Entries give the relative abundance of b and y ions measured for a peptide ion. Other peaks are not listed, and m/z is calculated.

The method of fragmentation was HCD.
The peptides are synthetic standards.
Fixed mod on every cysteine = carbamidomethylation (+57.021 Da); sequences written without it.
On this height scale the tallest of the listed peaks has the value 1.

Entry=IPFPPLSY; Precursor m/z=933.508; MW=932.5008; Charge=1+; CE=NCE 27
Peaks
182.0812,0.01 y1
211.1441,0.03 b2
269.1132,0.01 y2
358.2125,0.02 b3
382.1973,0.01 y3
455.2653,0.09 b4
479.2500,0.04 y4
552.3181,0.02 b5
576.3028,1.00 y5
665.4021,0.07 b6
723.3712,0.09 y6
752.4341,0.05 b7
820.4240,0.08 y7

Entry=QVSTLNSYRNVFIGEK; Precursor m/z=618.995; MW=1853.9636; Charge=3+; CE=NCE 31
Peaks
147.1128,0.20 y1
228.1343,0.07 b2
276.1554,0.03 y2
315.1663,0.01 b3
333.1768,0.22 y3
446.2609,0.09 y4
481.7745,0.01 y8²⁺
563.3062,0.03 y9²⁺
593.3293,0.07 y5
606.8222,0.12 y10²⁺
663.8437,0.48 y11²⁺
720.3857,0.39 y12²⁺
761.9042,0.02 b13²⁺
770.9095,0.22 y13²⁺
814.4255,1.00 y14²⁺
863.9598,0.07 y15²⁺
1326.6801,0.01 y11

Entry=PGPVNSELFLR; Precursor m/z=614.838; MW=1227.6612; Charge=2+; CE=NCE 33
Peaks
155.0815,0.48 b2
175.1190,0.33 y1
252.1343,0.10 b3
288.2030,0.09 y2
339.2027,0.02 y5²⁺
351.2027,0.20 b4
435.2714,0.15 y3
465.2456,0.06 b5
489.2744,0.11 y8²⁺
537.8007,0.71 y9²⁺
548.3555,0.26 y4
552.2776,0.02 b6
566.3115,0.18 y10²⁺
677.3981,0.21 y5
681.3203,0.03 b7
764.4301,0.42 y6
794.4043,0.02 b8
878.4730,1.00 y7
941.4727,0.02 b9
977.5414,0.47 y8
1074.5942,0.20 y9
1131.6157,0.39 y10

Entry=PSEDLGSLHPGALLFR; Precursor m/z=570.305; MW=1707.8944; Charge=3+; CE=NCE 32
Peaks
175.1190,0.08 y1
185.0921,0.11 b2
322.1874,0.03 y2
387.2371,0.20 y7²⁺
429.1616,0.11 b4
435.2714,0.03 y3
455.7665,0.09 y8²⁺
468.7247,0.09 b9²⁺
542.2457,0.03 b5
548.3555,0.03 y4
584.3353,0.16 y11²⁺
619.3926,0.05 y5
640.8773,0.13 y12²⁺
676.4141,0.12 y6
686.2991,0.04 b7
698.3908,0.10 y13²⁺
762.9121,0.18 y14²⁺
773.4669,1.00 y7
799.3832,0.06 b8
806.4281,0.42 y15²⁺
910.5258,0.12 y8
936.4421,0.03 b9
1023.6098,0.05 y9
1167.6633,0.07 y11

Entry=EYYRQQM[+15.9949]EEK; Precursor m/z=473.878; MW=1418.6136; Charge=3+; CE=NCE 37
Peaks
147.1128,1.00 y1
276.1554,0.88 y2
405.1980,0.19 y3
482.7295,0.48 y7²⁺
552.2334,0.40 y4
564.2611,0.43 y8²⁺
808.3505,0.05 y6

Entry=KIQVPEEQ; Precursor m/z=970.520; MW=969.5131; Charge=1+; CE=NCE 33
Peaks
147.0764,0.05 y1
242.1863,0.03 b2
276.1190,0.11 y2
370.2449,0.24 b3
405.1616,0.02 y3
469.3133,0.97 b4
502.2144,1.00 y4
566.3661,0.02 b5
601.2828,0.23 y5
695.4086,0.05 b6
729.3414,0.02 y6
824.4512,0.11 b7

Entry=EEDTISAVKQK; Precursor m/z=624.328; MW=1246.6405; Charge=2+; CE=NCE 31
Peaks
147.1128,0.22 y1
259.0925,0.10 b2
275.1714,0.12 y2
374.1194,0.08 b3
403.2664,0.31 y3
437.7715,0.09 y8²⁺
475.1671,0.15 b4
495.2849,0.20 y9²⁺
502.3347,0.13 y4
559.8062,0.07 y10²⁺
573.3719,0.20 y5
660.4039,1.00 y6
773.4880,0.23 y7
874.5356,0.17 y8
989.5626,0.31 y9

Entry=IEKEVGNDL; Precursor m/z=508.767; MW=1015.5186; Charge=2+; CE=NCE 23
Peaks
132.1019,0.23 y1
243.1339,0.79 b2
247.1288,0.43 y2
328.6843,0.01 b6²⁺
361.1718,0.05 y3
371.2289,0.04 b3
385.7058,0.02 b7²⁺
387.7032,0.01 y7²⁺
418.1932,0.20 y4
443.2193,1.00 b8²⁺
452.2245,0.03 y8²⁺
517.2617,0.08 y5
599.3399,0.28 b5
646.3043,0.03 y6
656.3614,0.05 b6
770.4043,0.09 b7
774.3992,0.65 y7
885.4312,0.27 b8
903.4418,0.35 y8

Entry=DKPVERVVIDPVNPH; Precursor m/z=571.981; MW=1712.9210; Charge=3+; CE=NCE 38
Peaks
156.0768,0.71 y1
244.1292,0.11 b2
253.1295,1.00 y2
282.1505,0.06 y5²⁺
339.6639,0.01 y6²⁺
363.2007,0.01 b6²⁺
367.1725,0.12 y3
412.7349,0.01 b7²⁺
440.2504,0.01 b4
462.2691,0.01 b8²⁺
466.2408,0.03 y4
518.8111,0.02 b9²⁺
563.2936,0.21 y5
573.3250,0.01 y10²⁺
576.3246,0.03 b10²⁺
624.8510,0.01 b11²⁺
637.8462,0.01 y11²⁺
674.3852,0.01 b12²⁺
678.3206,0.02 y6
687.3804,0.01 y12²⁺
725.3940,0.01 b6
731.4066,0.01 b13²⁺
735.9068,0.06 y13²⁺
791.4046,0.01 y7
824.4625,0.01 b7
923.5309,0.01 b8
989.5414,0.01 y9
1036.6150,0.01 b9
1151.6418,0.03 b10

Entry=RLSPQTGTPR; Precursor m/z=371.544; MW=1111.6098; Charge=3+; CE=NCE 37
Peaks
136.5895,0.02 y2²⁺
175.1190,0.29 y1
270.1924,0.21 b2
272.1717,0.28 y2
357.2245,1.00 b3
373.2194,0.05 y3
430.2408,0.20 y4
454.2773,0.05 b4
531.2885,0.26 y5
582.3358,0.08 b5
659.3471,0.01 y6